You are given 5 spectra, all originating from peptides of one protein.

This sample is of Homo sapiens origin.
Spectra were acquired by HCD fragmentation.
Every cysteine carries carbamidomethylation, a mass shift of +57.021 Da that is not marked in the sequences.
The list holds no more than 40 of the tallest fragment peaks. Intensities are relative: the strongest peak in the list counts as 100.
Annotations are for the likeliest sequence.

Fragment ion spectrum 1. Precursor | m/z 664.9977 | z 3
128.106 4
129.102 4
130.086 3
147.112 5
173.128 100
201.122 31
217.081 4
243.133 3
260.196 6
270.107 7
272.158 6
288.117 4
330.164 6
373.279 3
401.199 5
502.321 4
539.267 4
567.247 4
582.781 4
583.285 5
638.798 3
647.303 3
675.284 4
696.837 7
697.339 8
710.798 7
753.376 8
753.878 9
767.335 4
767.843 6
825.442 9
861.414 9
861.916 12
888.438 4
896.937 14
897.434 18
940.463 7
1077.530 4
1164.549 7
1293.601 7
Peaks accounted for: 147.112 y1; 260.196 y2; 373.279 y3; 502.321 y4; 825.442 y7; 940.463 y8; 1077.530 y9; 539.267 y9²⁺; 1164.549 y10; 582.781 y10²⁺; 1293.601 y11; 647.303 y11²⁺; 696.837 y12²⁺; 753.376 y13²⁺; 861.414 y15²⁺; 896.937 y16²⁺; 201.122 b2; 272.158 b3; 129.102 y1-H2O; 130.086 y1-NH3; 173.128 a2; 217.081 SE internal; 243.133 EL internal; 270.107 ASE-H2O internal; 288.117 ASE internal; 330.164 SEL internal; 401.199 LASE internal; 583.285 y10²⁺ iso1; 697.339 y12²⁺ iso1; 753.878 y13²⁺ iso1; 861.916 y15²⁺ iso1; 897.434 y16²⁺ iso1
Assignment: SLASELVESHDGHEEIIK
Confidence: almost certain, 99%

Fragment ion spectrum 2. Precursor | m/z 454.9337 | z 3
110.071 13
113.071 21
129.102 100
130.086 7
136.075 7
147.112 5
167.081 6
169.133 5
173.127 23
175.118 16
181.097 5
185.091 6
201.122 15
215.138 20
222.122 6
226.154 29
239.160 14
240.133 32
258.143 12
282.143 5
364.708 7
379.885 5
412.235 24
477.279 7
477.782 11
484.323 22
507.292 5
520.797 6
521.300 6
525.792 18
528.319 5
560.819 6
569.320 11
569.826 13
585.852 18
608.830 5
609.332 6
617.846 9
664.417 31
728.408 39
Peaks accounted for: 175.118 y1; 484.323 y4; 728.408 y6; 364.708 y6²⁺; 477.279 y8²⁺; 520.797 y9²⁺; 569.320 y10²⁺; 379.885 y10³⁺; 617.846 y11²⁺; 412.235 y11³⁺; 226.154 b2; 507.292 b5; 585.852 y11-CH4SO²⁺; 609.332 y11-NH3²⁺; 282.143 PPS internal; 521.300 y9²⁺ iso1; 569.826 y10²⁺ iso1
Assignment: KPPSPKPM[+15.9949]PVIR
Confidence: almost certain, 99%

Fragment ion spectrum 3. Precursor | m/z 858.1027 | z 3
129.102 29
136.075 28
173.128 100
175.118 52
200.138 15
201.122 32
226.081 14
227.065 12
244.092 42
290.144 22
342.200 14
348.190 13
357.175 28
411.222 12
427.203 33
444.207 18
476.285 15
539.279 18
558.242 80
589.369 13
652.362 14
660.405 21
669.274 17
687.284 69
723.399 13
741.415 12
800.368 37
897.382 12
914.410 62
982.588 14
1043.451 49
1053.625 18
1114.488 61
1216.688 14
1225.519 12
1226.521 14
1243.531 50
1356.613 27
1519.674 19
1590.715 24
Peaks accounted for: 175.118 y1; 290.144 y2; 427.203 y3; 558.242 y4; 687.284 y5; 800.368 y6; 914.410 y7; 1043.451 y8; 1114.488 y9; 1243.531 y10; 1356.613 y11; 1519.674 y12; 1590.715 y13; 741.415 b6; 982.588 b8; 1053.625 b9; 1216.688 b10; 669.274 y5-H2O; 897.382 y7-NH3; 1225.519 y10-H2O; 723.399 b6-H2O; 226.081 EN-H2O internal; 244.092 EN internal; 348.190 IAY internal; 357.175 ENL internal; 476.285 KIAY internal; 136.075 imm. Y; 1226.521 y10-H2O iso1
Assignment: IQELKEKIAYLEAENLEMHDR
Confidence: almost certain, 99%

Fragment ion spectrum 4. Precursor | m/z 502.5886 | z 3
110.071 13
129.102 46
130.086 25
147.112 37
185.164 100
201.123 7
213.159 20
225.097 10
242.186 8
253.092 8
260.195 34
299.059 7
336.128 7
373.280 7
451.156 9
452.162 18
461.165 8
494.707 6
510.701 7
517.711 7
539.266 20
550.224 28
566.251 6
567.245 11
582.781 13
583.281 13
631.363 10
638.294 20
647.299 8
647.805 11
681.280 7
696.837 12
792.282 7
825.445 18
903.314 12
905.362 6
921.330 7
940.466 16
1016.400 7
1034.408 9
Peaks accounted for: 147.112 y1; 260.195 y2; 373.280 y3; 631.363 y5; 825.445 y7; 940.466 y8; 539.266 y9²⁺; 582.781 y10²⁺; 647.299 y11²⁺; 696.837 y12²⁺; 213.159 b2; 567.245 b10²⁺; 129.102 y1-H2O; 130.086 y1-NH3; 242.186 y2-H2O; 638.294 y11-H2O²⁺; 185.164 a2; 225.097 SH internal; 253.092 HD internal; 110.071 imm. H; 583.281 y10²⁺ iso1; 647.805 y11²⁺ iso1
Assignment: LVESHDGHEEIIK
Confidence: almost certain, 99%

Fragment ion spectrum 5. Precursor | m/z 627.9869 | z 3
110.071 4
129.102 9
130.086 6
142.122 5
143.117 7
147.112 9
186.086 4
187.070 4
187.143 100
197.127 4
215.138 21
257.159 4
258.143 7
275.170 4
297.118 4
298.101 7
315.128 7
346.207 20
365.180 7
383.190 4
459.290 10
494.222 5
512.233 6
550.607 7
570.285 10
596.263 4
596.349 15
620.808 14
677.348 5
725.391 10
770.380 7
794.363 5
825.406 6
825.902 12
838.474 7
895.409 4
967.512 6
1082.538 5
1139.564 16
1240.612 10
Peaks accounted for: 147.112 y1; 275.170 y2; 346.207 y3; 459.290 y4; 596.349 y5; 725.391 y6; 838.474 y7; 967.512 y8; 1082.538 y9; 1139.564 y10; 570.285 y10²⁺; 1240.612 y11; 620.808 y11²⁺; 677.348 y12²⁺; 770.380 y14²⁺; 215.138 b2; 129.102 y1-H2O; 130.086 y1-NH3; 257.159 y2-H2O; 258.143 y2-NH3; 825.406 y15-H2O²⁺; 825.902 y15-NH3²⁺; 197.127 b2-H2O; 383.190 b4-NH3; 512.233 b5-NH3; 187.143 a2; 186.086 QG internal; 187.070 GE internal; 297.118 QGE-H2O internal; 315.128 QGE internal; 110.071 imm. H
Assignment: TLQGELTGDELEHIAQK
Confidence: almost certain, 99%

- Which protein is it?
  Tuftelin (TUFT1, Q9NNX1).

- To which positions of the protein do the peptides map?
  TLQGELTGDELEHIAQK (29-45), SLASELVESHDGHEEIIK (62-79), LVESHDGHEEIIK (67-79), IQELKEKIAYLEAENLEMHDR (323-343), KPPSPKPMPVIR (375-386).

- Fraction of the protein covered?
  Of the 390 residues in the protein, the peptides cover 68, or 17%.